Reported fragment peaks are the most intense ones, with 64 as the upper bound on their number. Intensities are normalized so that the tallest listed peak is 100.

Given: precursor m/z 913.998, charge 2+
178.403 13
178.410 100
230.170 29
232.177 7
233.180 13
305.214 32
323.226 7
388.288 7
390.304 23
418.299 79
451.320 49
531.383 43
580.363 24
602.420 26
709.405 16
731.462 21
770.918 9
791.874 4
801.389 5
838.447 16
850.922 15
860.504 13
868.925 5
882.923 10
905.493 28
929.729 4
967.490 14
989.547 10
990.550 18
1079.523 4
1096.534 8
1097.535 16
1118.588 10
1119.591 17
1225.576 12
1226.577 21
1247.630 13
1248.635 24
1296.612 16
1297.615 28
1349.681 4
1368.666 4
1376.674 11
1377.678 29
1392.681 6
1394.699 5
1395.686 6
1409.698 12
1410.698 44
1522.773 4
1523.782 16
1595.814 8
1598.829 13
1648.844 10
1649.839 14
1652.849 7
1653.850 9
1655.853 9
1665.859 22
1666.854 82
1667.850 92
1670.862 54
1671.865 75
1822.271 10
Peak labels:
451.32,y1 +K[TMTpro]
580.36,y2 +E
709.41,y3 +E
838.45,y4 +E
967.49,y5 +E
1096.53,y6 +E
1225.58,y7 +E
1296.61,y8 +A
1409.70,y9 +L
418.30,b1 +[TMTpro]-L
531.38,b2 +L
602.42,b3 +A
731.46,b4 +E
860.50,b5 +E
989.55,b6 +E
1118.59,b7 +E
1247.63,b8 +E
1376.67,b9 +E
1392.68,y9-NH3
390.30,a1
305.21,cleaved tag
Possible peptides:
- [TMTpro]-LLAEEEEEEK[TMTpro]: 99%
PTMs: a TMTpro tag on the N-terminus and a TMTpro tag on K10
Formula: C67[13C]14H133N13[15N]4O29
Calculated mass: 1825.9806 Da
Intensity explained: 33%
Bond coverage: 9 of 9
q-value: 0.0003
Organism: Homo sapiens
Observed mass: 1825.981 Da
Order not fixed by the main ion series: none

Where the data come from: The sample was sourced from Homo sapiens. Sample details: strain: HCT116; material: cell lysate; extract: soluble fraction after 48-58 °C heat gradient; multiplexed treatments: water control, O-acetyl-ADP-ribose, ADP-ribose, nicotinamide, NAD, AMP (1 mM each). Protease: trypsin. Spectra were recorded on Orbitrap Fusion Lumos using HCD fragmentation.